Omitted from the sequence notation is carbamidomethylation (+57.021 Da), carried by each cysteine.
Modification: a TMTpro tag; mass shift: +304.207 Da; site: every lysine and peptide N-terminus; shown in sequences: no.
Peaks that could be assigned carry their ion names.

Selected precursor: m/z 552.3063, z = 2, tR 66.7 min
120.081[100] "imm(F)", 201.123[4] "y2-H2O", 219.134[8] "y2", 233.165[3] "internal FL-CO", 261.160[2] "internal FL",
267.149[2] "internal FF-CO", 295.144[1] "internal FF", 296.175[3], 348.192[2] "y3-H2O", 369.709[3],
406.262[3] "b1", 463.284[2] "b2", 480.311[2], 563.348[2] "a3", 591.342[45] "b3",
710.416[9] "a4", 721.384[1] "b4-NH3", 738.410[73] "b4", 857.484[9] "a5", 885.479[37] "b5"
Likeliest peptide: TGQFFLS
Match probability: 98%
Modified residues: only the fixed ones; Molecular formula: C46[13C]7H79N9[15N]2O14; Theoretical neutral mass: 1102.5984 Da; Precursor mass error: -0.3 ppm; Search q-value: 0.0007; From protein: DmX-like protein 2 (Dmxl2, Q8BPN8); Taxon: Mus musculus; Neutral mass: 1102.598 Da; Peptide ends: one end was not made by the enzyme; Residues the ladder does not order: L6-S7

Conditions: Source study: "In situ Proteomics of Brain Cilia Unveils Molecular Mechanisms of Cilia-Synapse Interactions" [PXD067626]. Sample organism: Mus musculus. Experimental condition: extract: streptavidin-enriched biotinylated proteins; fraction: fraction 8. Enzymatic digestion was performed using trypsin. The fragments were produced by HCD.